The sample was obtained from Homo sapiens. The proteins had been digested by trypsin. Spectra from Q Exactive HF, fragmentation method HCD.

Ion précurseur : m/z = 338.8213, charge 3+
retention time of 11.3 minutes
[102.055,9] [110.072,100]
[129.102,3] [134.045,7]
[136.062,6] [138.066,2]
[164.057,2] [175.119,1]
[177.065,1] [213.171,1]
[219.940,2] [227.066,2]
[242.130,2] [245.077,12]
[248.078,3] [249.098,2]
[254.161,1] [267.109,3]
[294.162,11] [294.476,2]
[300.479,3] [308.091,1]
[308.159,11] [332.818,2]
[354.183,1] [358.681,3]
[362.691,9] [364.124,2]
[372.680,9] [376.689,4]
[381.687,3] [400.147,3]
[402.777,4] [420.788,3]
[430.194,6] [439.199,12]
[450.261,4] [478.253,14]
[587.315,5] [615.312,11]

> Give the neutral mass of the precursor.
1013.442 Da, i.e. (m/z − 1.00728) × 3.

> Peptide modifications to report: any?
None to report.

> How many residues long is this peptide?
A total of 8 residues.

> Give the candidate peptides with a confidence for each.
HPRSHHED 98%

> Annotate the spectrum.
110.072	imm(H)
478.253	b(4)
439.199	y(7)++
245.077	y(2)-H2O
308.159	b(5)++
615.312	b(5)
102.055	imm(E)
134.045	y(1)
430.194	y(7)-H2O++
587.315	a(5)
376.689	b(6)++
450.261	a(4)
400.147	y(3)
267.109	int(HE)
332.818	p-H2O+++
249.098	int(HE-H2O)
254.161	int(PR)

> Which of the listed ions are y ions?
y1, y3 and y7.

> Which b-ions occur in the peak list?
b4, b5 and b6.